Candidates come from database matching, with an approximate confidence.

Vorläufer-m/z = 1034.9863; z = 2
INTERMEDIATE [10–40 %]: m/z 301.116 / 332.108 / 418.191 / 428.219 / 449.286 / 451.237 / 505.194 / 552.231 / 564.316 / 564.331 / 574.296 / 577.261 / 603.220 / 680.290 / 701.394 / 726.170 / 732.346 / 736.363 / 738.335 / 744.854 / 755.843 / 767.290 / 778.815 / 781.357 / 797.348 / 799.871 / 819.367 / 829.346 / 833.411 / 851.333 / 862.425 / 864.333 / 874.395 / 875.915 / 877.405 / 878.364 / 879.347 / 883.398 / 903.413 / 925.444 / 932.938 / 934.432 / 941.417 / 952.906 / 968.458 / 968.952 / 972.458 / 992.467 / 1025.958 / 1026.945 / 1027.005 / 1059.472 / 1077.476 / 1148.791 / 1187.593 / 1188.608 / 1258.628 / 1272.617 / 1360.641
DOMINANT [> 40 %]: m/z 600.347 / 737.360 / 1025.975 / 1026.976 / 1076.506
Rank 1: QTESSFMAGDINSTPTLNR
Match probability: 0.90
Modified residues: none | Molecular formula: C85H137N25O33S | Calculated mass: 2067.9531 Da | Explained intensity: 15% | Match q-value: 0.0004 | Protein: Adhesion G protein-coupled receptor L1 (ADGRL1, O94910) | Residues: 1160-1178 | Protein's organism: Homo sapiens | Observed mass: 2067.958 Da | Stretches of unproven order: Q1-F6, G9-S13, P15-R19
Interpreted peaks: 600.347 = y5, 701.394 = y6, 1187.593 = y11, 1258.628 = y12, 680.290 = b6, 1025.975 = p-H2O^2

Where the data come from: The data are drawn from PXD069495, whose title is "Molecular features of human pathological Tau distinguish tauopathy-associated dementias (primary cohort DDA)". Species: Homo sapiens. Sample conditions: material: cerebral cortex; clinical group: Alzheimer disease; extract: sarkosyl-insoluble fraction. Digest: trypsin. Spectra were acquired on timsTOF Pro.